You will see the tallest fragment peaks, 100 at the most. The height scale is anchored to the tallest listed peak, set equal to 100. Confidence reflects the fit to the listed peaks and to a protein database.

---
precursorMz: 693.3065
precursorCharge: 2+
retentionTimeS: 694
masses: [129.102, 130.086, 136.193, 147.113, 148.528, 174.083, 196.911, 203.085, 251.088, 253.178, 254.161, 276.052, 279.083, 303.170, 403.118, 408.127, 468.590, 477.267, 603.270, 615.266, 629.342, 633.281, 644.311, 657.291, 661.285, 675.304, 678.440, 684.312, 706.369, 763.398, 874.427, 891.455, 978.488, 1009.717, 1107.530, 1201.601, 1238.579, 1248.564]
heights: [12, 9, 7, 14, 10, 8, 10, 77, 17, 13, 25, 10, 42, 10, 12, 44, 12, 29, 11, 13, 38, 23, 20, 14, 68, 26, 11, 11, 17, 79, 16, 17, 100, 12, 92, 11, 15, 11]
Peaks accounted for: 147.113 y1 +K | 477.267 y5 | 303.170 y6++ +Q | 706.369 y7 +T | 763.398 y8 +G | 891.455 y9 +Q | 978.488 y10 +S | 1107.530 y11 +E | 1238.579 y12 +M | 279.083 b2 +M[Oxidation]M | 408.127 b3 +E | 129.102 y1-H2O | 130.086 y1-NH3 | 874.427 y9-NH3 | 251.088 a2
Top candidate: M[Oxidation]MESQGTQSGSVK
Confidence: 80%
Could also be: MM[Oxidation]ESQGTQSGSVK (20%)
The peaks do not settle the modification site.
Protein: Peptidyl-prolyl cis-trans isomerase (TGME49_230520, A0A125YLU4)
Location: 213-225
Taxon: Toxoplasma gondii

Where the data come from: The sample is from Toxoplasma gondii ME49. Conditions of this sample: strain: ME49; extract: in-gel tryptic digest. Digestion of the proteins employed trypsin. Recorded on Orbitrap Eclipse.